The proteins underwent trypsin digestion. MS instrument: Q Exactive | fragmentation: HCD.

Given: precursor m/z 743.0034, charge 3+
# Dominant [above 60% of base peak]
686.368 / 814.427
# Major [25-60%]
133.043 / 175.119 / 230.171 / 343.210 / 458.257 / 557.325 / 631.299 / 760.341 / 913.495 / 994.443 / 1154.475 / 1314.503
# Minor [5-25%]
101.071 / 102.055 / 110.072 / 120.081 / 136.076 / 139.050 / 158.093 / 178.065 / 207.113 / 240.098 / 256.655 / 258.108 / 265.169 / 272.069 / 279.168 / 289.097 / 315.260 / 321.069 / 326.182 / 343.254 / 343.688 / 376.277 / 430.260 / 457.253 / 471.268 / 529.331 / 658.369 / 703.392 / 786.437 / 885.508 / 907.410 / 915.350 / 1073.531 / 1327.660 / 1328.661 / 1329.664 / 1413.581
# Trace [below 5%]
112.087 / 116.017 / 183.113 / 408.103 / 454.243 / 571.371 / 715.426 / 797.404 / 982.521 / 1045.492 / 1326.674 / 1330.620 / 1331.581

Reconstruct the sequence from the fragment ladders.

A neutral mass of 2225.988 Da follows from the precursor at m/z 743.0034 with charge 3+.

y series | from C-terminus | start H2O + H+ (19.018):
y1 175.119: +156.101 = R
y3 343.210: +168.091 = a gap consistent with A + P
y4 471.268: +128.058 = Q
y5 631.299: +160.031 = C(+57.02)
y6 760.341: +129.042 = E
y7 907.410: +147.069 = F
y8 994.443: +87.033 = S
y9 1154.475: +160.032 = C(+57.02)
y10 1314.503: +160.028 = C(+57.02)
y11 1413.581: +99.078 = V
Delta mass, final y ion to intact peptide (MH+): 813.41 = residues not identified by this step

b-ion series, N-terminus onward, starting at 1.007 (a proton):
b2 458.257: +457.250 = a gap consistent with M + P, or N + N, after taking off the terminal +229.16
b3 557.325: +99.068 = V
b4 686.368: +129.043 = E
b5 814.427: +128.059 = Q
b6 913.495: +99.068 = V
b7 1073.531: +160.036 = C(+57.02)

What the steps support is {457.250}VEQVC[Carbamidomethyl]C[Carbamidomethyl]SFEC[Carbamidomethyl]Q{168.091}R; they leave the rest open.

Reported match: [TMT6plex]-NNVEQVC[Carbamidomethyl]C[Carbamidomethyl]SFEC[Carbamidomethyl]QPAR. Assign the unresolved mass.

457.250 = [TMT6plex]-NN (calculated 457.249)
168.091 = PA (calculated 168.090)
Total: 2225.982 Da calculated, 2225.988 Da from the precursor.

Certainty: 0.99
Assigned peaks:
imm. Q: 101.07
imm. E: 102.06
imm. R-NH3: 112.09
imm. F: 120.08
imm. C(cam): 133.04
y1-NH3: 158.09
y1: 175.12
intact tag: 230.17
internal EQ-H2O: 240.10
internal EQ: 258.11
internal C[Carbamidomethyl]Q: 289.10
internal C[Carbamidomethyl]C[Carbamidomethyl]: 321.07
y3-NH3: 326.18
y3: 343.21
internal C[Carbamidomethyl]C[Carbamidomethyl]S: 408.10
a2: 430.26
y4-NH3: 454.24
b2: 458.26
y4: 471.27
a3: 529.33
b3: 557.33
y5: 631.30
a4: 658.37
b4: 686.37
y6: 760.34
a5: 786.44
b5-NH3: 797.40
b5: 814.43
y7: 907.41
b6: 913.50
y8: 994.44
b7: 1073.53
y9: 1154.48
y10: 1314.50
y11: 1413.58